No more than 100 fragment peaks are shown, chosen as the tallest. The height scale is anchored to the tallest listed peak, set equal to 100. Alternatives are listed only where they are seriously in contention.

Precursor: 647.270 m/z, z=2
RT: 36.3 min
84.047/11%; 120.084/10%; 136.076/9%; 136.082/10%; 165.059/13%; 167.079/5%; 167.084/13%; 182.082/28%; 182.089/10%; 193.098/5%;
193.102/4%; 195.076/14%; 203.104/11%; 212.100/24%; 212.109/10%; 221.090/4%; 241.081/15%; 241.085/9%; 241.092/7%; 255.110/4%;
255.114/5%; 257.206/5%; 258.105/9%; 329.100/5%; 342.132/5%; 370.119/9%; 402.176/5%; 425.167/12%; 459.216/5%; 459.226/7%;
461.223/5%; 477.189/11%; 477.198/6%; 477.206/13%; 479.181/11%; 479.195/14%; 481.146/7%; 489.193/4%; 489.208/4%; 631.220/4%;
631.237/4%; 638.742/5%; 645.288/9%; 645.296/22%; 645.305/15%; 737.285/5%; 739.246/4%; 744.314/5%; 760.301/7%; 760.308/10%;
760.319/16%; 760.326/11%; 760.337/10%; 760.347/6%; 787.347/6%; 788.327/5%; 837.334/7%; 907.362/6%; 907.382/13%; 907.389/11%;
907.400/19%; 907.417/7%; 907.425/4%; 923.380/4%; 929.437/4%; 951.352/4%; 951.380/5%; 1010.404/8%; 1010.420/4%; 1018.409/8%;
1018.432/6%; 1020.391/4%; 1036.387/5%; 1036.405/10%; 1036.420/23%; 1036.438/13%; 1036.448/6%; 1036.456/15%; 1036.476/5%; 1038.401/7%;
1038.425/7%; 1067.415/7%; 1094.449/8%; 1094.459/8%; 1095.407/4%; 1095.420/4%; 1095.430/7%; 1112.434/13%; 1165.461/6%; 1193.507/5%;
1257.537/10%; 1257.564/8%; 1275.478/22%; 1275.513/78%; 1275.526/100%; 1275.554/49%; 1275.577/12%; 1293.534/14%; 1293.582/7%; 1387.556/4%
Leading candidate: QEEFDRYSGY
Confidence: 0.99
Also possible: -
Mods: none
Monoisotopic mass: 1292.5309 Da
Matched intensity: 19%
Bond coverage: 7 of 9
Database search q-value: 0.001
Protein: Dipeptidyl peptidase 8 (DPP8, Q6V1X1)
Protein's organism: Homo sapiens
Precursor neutral mass: 1292.525 Da
Labelled peaks: 182.082 y1 +Y, 489.193 y4 +YSG, 645.296 y5 +R, 760.326 y6 +D, 907.389 y7 +F, 1036.438 y8 +E, 1165.461 y9 +E, 258.105 b2 +QE, 221.090 y2-H2O, 1018.432 y8-H2O, 241.081 b2-NH3, 370.119 b3-NH3, 631.237 b5-H2O, 787.347 b6-H2O, 788.327 b6-NH3, 951.380 b7-NH3, 1038.425 b8-NH3, 1094.449 b9-H2O, 1095.430 b9-NH3, 1293.534 prec, 136.076 imm(Y)

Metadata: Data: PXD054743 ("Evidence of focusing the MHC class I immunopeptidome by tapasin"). Source species: Homo sapiens. Recorded for this sample: strain: LCL 721.220; material: B-lymphoblast cell line; genotype: HLA-B*44:02 with tapasin; extract: MHC class I immunoaffinity purified peptides, acid eluted; fraction: 2. These are peptides measured without any protease digest. The data come from TripleTOF 5600.